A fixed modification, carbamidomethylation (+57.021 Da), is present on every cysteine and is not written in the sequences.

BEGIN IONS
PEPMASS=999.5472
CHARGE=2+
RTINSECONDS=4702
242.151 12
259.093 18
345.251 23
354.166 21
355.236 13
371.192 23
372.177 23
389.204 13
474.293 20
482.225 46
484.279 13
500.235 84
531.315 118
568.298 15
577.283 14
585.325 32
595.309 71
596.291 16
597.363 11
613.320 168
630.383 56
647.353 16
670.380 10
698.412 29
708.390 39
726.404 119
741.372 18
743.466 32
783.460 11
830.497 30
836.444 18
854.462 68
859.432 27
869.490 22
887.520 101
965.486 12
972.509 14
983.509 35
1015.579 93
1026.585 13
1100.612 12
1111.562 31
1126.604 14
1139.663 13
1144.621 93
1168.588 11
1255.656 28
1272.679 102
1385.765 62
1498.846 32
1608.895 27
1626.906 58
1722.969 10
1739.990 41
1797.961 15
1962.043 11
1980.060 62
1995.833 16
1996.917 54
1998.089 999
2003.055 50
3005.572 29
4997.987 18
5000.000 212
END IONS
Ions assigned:
- 345.25: y3 +VVK
- 474.29: y4 +E
- 531.32: y5 +G
- 630.38: y6 +V
- 743.47: y7 +L
- 830.50: y8 +S
- 887.52: y9 +G
- 1015.58: y10 +Q
- 1144.62: y11 +E
- 1272.68: y12 +Q
- 1385.77: y13 +L
- 1498.85: y14 +L
- 1626.91: y15 +Q
- 1739.99: y16 +L
- 259.09: b2 +EE
- 372.18: b3 +L
- 500.24: b4 +Q
- 613.32: b5 +L
- 726.40: b6 +L
- 854.46: b7 +Q
- 983.51: b8 +E
- 1111.56: b9 +Q
- 1168.59: b10 +G
- 1126.60: y11-H2O
- 1255.66: y12-NH3
- 1608.90: y15-H2O
- 1722.97: y16-NH3
- 354.17: b3-H2O
- 482.23: b4-H2O
- 595.31: b5-H2O
- 596.29: b5-NH3
- 708.39: b6-H2O
- 836.44: b7-H2O
- 965.49: b8-H2O
- 585.33: a5
- 698.41: a6
- 1998.09: prec
- 242.15: int(LQ)
- 355.24: int(LQL)
- 371.19: int(ELQ)
- 484.28: int(ELQL)
Proposed sequence: EELQLLQEQGSLVGEVVK, probability 99%
Formula: C87H148N22O31 | Calculated mass: 1997.0681 Da | Error: +5.9 ppm | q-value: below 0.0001 | Residues whose order the peaks leave open: V16-K18

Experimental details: Sample organism: Adineta vaga. Sample conditions: material: whole animal soluble protein extract. Enzymatic digestion was performed using trypsin. Instrument: timsTOF Pro.